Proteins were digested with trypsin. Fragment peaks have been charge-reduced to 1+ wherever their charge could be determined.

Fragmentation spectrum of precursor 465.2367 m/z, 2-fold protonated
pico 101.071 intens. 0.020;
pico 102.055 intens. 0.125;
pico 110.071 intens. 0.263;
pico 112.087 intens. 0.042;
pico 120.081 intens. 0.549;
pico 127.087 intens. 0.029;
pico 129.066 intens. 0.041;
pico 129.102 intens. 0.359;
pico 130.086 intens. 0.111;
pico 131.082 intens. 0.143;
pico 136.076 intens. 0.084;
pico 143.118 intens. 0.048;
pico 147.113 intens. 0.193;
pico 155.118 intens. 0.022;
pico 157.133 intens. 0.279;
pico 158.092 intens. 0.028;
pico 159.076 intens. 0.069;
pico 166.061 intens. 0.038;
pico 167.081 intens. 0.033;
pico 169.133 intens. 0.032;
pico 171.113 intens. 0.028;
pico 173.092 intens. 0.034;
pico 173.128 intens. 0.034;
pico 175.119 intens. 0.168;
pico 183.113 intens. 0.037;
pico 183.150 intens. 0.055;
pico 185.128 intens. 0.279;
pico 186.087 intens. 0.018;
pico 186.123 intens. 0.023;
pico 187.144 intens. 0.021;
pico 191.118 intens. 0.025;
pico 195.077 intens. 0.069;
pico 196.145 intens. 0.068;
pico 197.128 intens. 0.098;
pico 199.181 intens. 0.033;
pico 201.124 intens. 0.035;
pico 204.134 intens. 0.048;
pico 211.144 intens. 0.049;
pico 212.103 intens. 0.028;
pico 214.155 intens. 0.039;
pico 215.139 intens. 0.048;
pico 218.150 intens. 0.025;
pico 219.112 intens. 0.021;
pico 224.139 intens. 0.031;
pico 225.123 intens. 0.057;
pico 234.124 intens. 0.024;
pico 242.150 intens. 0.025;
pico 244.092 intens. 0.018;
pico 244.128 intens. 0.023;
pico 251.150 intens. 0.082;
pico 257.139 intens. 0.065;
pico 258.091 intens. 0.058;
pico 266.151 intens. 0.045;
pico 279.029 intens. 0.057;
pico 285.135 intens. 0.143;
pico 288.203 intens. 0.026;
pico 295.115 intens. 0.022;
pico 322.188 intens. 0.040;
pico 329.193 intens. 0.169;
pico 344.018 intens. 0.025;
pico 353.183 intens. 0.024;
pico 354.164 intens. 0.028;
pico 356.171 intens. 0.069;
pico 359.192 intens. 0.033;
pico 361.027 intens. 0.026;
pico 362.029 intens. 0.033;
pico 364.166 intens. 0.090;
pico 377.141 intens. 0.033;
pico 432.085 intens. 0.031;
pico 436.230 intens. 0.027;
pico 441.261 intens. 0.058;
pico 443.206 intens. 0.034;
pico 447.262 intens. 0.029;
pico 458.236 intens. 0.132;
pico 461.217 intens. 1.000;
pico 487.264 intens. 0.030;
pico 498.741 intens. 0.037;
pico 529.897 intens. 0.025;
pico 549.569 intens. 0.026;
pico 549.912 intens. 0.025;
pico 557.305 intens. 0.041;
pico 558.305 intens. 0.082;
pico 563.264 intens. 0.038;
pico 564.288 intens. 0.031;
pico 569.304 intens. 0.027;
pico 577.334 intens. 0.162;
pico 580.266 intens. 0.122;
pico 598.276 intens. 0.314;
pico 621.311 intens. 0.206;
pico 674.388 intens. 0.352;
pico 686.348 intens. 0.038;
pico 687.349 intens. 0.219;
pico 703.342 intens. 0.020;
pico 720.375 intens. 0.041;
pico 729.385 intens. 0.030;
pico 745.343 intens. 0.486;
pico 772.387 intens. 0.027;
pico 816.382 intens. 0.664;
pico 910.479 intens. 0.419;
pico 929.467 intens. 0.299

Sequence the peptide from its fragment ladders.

The precursor has m/z 465.2367 and charge 2+, which gives a neutral mass of 928.459 Da.

y series, read from the C-terminus, beginning at water plus a proton (19.018):
y1 147.113: +128.095 = K
y2 204.134: +57.021 = G
y3 364.166: +160.032 = C(+57.02)
y4 461.217: +97.051 = P
y5 598.276: +137.059 = H
y6 745.343: +147.067 = F
y7 816.382: +71.039 = A
From the last y ion up to MH+: 113.08 = L/I

Result: IAFHPC[Carbamidomethyl]GK, 928.459 Da (calculated). Telling L from I takes more than these masses.

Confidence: 99%
Marked peaks:
y4: 461.22
y7: 816.38
immonium F: 120.08
y6: 745.34
y1-H2O: 129.10
y5: 598.28
precursor: 929.47
a2: 157.13
b2: 185.13
immonium H: 110.07
y1: 147.11
int. FH: 285.14
y1-NH3: 130.09
y3: 364.17
int. AFH: 356.17
int. FH-CO: 257.14
int. PC[Carbamidomethyl]: 258.09
y2: 204.13
y4-H2O: 443.21
int. AF-CO: 191.12
y2-H2O: 186.12
int. AF: 219.11